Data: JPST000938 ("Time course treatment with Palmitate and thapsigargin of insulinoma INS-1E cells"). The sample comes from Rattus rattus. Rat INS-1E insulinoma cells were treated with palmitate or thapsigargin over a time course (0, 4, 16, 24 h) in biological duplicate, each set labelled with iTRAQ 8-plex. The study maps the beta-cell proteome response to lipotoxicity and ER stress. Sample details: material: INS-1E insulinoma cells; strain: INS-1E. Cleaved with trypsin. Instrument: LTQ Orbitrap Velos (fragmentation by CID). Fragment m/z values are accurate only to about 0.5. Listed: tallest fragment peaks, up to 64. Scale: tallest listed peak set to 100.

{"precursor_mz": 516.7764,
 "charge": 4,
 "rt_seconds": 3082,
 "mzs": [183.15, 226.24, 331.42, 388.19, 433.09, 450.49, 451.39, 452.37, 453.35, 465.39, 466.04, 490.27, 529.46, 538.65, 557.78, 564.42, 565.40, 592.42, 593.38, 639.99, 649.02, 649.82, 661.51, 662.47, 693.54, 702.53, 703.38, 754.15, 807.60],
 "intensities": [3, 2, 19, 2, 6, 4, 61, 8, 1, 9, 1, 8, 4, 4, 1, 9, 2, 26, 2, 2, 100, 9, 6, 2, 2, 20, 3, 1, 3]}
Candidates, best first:
1) (itraq8)-DLEEDH(ox)AC(cam)IPIK(itraq8) - leaning, 65%
2) none of these - doubtful, 35%
Observed mass: 2063.076 Da
Peak labels: 331.42 -> y3(2+), 451.39 -> y1, 452.37 -> y1+i, 564.42 -> y2, 565.40 -> y2+i, 661.51 -> y3, 702.53 -> b9(2+), 807.60 -> b11(2+)